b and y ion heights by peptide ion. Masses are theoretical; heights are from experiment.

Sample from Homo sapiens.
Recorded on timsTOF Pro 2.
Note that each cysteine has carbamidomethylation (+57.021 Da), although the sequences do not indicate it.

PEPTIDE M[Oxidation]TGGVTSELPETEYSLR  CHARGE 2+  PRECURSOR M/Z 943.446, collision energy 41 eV
(249.090, 93) = b2; (363.133, 87) = b4; (462.202, 52) = b5; (563.249, 59) = b6
(650.281, 70) = b7; (779.324, 96) = b8; (892.408, 26) = b9; (994.484, 100) = y8
(1107.568, 54) = y9; (1236.611, 16) = y10; (1424.690, 42) = y12

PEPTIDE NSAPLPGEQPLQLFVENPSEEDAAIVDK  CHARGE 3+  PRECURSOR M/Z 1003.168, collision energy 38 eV
(483.256, 95) = b5; (545.329, 77) = y5; (587.285, 100) = y11^2+; (644.307, 86) = y12^2+
(860.436, 49) = y8; (894.432, 63) = b9; (1076.511, 49) = y10; (1104.568, 87) = b11
(1173.563, 31) = y11; (1232.627, 34) = b12

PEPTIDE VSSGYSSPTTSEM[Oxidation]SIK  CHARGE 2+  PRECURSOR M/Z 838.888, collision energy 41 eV
(494.225, 63) = b5; (494.264, 81) = y4; (581.257, 75) = b6; (623.307, 79) = y5
(668.289, 72) = b7; (710.339, 56) = y6; (811.387, 71) = y7; (912.434, 100) = y8
(1009.487, 95) = y9; (1096.519, 65) = y10; (1183.551, 65) = y11; (1346.614, 50) = y12

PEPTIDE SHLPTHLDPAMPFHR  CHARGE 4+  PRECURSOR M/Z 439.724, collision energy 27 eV
(225.098, 25) = b2; (278.653, 33) = y4^2+; (312.178, 18) = y2; (337.174, 29) = b6^2+
(338.182, 19) = b3; (344.173, 10) = y5^2+; (451.230, 51) = b8^2+; (459.246, 20) = y3
(499.756, 31) = b9^2+; (535.275, 24) = b10^2+; (536.283, 27) = b5; (556.299, 100) = y4
(600.795, 17) = b11^2+; (661.327, 4) = y11^2+; (673.342, 18) = b6; (687.340, 31) = y5
(758.377, 16) = y6; (786.426, 15) = b7; (855.429, 14) = y7; (901.453, 11) = b8

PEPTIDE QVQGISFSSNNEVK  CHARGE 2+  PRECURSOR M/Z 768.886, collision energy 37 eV
(413.214, 90) = b4; (526.298, 62) = b5; (760.399, 49) = b7; (777.374, 100) = y7
(1011.474, 39) = y9; (1048.506, 67) = b10; (1124.558, 32) = y10; (1162.549, 34) = b11
(1181.580, 66) = y11; (1309.638, 46) = y12

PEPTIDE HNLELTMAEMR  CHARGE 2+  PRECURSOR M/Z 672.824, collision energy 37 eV
(365.193, 92) = b3; (494.236, 44) = b4; (506.239, 56) = y4; (607.320, 73) = b5
(637.280, 43) = y5; (708.367, 45) = b6; (738.327, 100) = y6; (851.411, 54) = y7
(980.454, 41) = y8; (1093.538, 45) = y9; (1207.581, 48) = y10

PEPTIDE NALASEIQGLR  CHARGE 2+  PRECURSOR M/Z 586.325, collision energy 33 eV
(299.171, 39) = b3; (370.208, 35) = b4; (457.241, 30) = b5; (473.283, 32) = y4
(586.283, 64) = b6; (586.367, 60) = y5; (699.367, 49) = b7; (715.410, 66) = y6
(802.442, 100) = y7; (827.426, 21) = b8; (873.479, 94) = y8; (884.447, 50) = b9
(986.563, 27) = y9; (1057.600, 35) = y10

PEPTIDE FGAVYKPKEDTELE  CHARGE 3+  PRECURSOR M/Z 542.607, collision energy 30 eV
(261.145, 82) = y2; (276.134, 100) = b3; (375.203, 41) = b4; (538.266, 53) = b5
(568.293, 67) = b10^2+; (618.817, 79) = b11^2+; (666.361, 78) = b6; (683.338, 90) = b12^2+
(711.362, 52) = y12^2+; (739.872, 45) = y13^2+; (739.880, 53) = b13^2+; (763.414, 28) = b7
(863.399, 41) = y7; (960.452, 33) = y8

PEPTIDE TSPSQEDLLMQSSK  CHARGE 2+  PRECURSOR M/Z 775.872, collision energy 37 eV
(321.177, 40) = y3; (373.172, 58) = b4; (449.235, 58) = y4; (501.230, 57) = b5
(580.276, 59) = y5; (630.273, 76) = b6; (693.360, 100) = y6; (921.471, 53) = y8
(1050.514, 68) = y9; (1102.509, 11) = b10; (1178.572, 20) = y10; (1265.604, 48) = y11
(1362.657, 36) = y12

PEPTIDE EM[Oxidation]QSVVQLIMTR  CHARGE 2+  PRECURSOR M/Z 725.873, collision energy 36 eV
(407.207, 100) = y3; (520.291, 45) = y4; (633.375, 69) = y5; (690.313, 51) = b6
(761.434, 59) = y6; (860.502, 61) = y7; (959.571, 89) = y8; (1046.603, 46) = y9
(1174.661, 65) = y10

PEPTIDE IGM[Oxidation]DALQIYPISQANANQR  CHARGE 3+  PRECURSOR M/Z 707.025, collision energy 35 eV
(433.175, 55) = b4; (504.212, 50) = b5; (549.786, 78) = y10^2+; (602.300, 48) = y5
(617.296, 29) = b6; (631.318, 76) = y11^2+; (673.338, 51) = y6; (745.355, 100) = b7
(801.396, 37) = y7; (858.439, 39) = b8; (888.428, 62) = y8; (1001.512, 46) = y9
(1021.502, 61) = b9; (1098.565, 53) = y10; (1231.639, 22) = b11; (1261.628, 43) = y11

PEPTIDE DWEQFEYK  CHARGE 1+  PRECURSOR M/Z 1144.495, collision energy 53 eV
(302.114, 30) = b2; (439.219, 71) = y3; (586.287, 81) = y4; (706.283, 32) = b5
(714.346, 56) = y5; (835.326, 100) = b6; (843.388, 68) = y6; (998.389, 75) = b7
(1029.468, 70) = y7

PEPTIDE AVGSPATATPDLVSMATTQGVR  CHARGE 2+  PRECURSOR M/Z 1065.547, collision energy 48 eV
(483.256, 94) = b6; (584.304, 54) = b7; (655.341, 66) = b8; (732.400, 100) = y7
(756.389, 74) = b9; (950.472, 57) = y9; (968.468, 55) = b11; (1374.705, 75) = y13